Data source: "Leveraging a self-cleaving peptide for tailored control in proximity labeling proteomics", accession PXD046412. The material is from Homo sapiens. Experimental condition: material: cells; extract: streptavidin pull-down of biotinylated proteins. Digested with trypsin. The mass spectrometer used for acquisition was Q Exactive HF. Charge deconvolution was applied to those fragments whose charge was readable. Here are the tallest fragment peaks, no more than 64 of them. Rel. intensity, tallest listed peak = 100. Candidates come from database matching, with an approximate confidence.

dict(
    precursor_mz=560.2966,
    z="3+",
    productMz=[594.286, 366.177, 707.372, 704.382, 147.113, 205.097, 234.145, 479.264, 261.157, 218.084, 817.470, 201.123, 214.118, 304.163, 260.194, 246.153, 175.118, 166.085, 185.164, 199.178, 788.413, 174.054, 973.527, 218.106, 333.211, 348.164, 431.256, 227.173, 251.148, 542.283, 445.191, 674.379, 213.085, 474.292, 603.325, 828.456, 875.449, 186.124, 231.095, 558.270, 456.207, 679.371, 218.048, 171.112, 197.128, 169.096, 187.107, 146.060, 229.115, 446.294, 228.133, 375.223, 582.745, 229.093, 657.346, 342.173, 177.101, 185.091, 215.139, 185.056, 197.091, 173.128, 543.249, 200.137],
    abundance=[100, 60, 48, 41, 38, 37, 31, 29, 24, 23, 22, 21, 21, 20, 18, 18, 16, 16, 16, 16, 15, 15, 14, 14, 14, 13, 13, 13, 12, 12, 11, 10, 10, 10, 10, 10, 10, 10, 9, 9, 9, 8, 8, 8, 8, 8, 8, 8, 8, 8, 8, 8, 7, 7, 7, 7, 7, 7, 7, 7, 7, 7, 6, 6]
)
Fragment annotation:
y1 +K 147.113
y2 +S 234.145
y3 +V 333.211
y4 +L 446.294
y6 +NN 674.379
y7 +N 788.413
y8 +S 875.449
y12 2+ 657.346
b2 +DI 229.115
b3 +H 366.177
b4 +L 479.264
b5 +D 594.286
b6 +L 707.372
y4-NH3 2+ 215.139
b3-H2O 348.164
a2 201.123
a6 679.371
internal-VS-H2O 169.096
internal-PS 185.091
internal-VS 187.107
internal-NL-CO 200.137
internal-NL 228.133
internal-NN 229.093
internal-IH 251.148
internal-NNL 342.173
Match: DIHLDLPSNNNLVSK (firm)
Elemental formula: C72H119N21O25 | Error: -0.4 ppm | Matched intensity: 48% | Backbone bonds with an ion: 12 of 14